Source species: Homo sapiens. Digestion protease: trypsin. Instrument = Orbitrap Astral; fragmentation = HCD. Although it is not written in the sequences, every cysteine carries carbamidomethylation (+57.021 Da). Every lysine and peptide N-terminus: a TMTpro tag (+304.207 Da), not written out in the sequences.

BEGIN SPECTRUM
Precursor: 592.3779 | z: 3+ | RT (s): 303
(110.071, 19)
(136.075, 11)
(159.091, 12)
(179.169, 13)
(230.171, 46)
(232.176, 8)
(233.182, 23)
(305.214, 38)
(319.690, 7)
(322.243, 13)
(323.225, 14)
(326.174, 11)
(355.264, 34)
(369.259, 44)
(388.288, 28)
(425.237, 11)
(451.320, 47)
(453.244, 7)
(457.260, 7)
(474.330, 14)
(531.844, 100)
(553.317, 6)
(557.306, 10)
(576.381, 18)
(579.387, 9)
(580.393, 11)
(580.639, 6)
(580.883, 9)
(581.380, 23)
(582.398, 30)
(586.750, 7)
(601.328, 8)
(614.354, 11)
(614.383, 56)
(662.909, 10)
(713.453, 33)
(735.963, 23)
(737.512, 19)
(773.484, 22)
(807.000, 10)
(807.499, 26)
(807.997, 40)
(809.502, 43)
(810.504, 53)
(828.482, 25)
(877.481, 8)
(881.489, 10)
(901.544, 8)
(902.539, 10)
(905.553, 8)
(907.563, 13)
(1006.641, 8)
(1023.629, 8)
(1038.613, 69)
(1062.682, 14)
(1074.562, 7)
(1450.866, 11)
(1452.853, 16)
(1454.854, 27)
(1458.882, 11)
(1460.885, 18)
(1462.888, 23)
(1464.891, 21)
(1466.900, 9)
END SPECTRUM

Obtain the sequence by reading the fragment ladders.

Charge 3+ and m/z 592.3779 put the neutral mass of the precursor at 1774.112 Da.

For the y series, read from the C-terminus and start from water plus a proton (19.018):
y1 451.320: +432.302 = K(+304.21)
y2 614.383: +163.063 = Y
y3 713.453: +99.070 = V
y4 828.482: +115.029 = D
y6 1038.613: +210.131 = a gap that could be L/I + P
Spacing between the final y ion and MH+: 736.51 = K(+304.21) with the terminal +304.21

b series from the N-terminal end, starting value H+ (1.007):
b1 737.512: +736.505 = K(+304.21) with the terminal +304.21
b ion 1062.682: +325.170 = a stretch of undetermined residues
The last b ion falls 694.43 short of MH+ minus water, which corresponds to a stretch of undetermined residues

These singly charged ions give only part of the sequence: K[210.131]DVYK.

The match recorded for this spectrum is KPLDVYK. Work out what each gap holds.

210.131 Da is PL, whose residues add up to 210.137.
Whole peptide: calculated 1774.117 Da, measured 1774.112.

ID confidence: high, 98%
Identified fragments: 136.08 -> imm Y, 305.21 -> tag ion, 326.17 -> internal PLD, 369.26 -> b1²⁺, 425.24 -> internal PLDV, 451.32 -> y1, 474.33 -> b3²⁺, 531.84 -> b4²⁺, 581.38 -> b5²⁺, 614.38 -> y2, 662.91 -> b6²⁺, 713.45 -> y3, 737.51 -> b1, 828.48 -> y4, 1038.61 -> y6, 1062.68 -> b4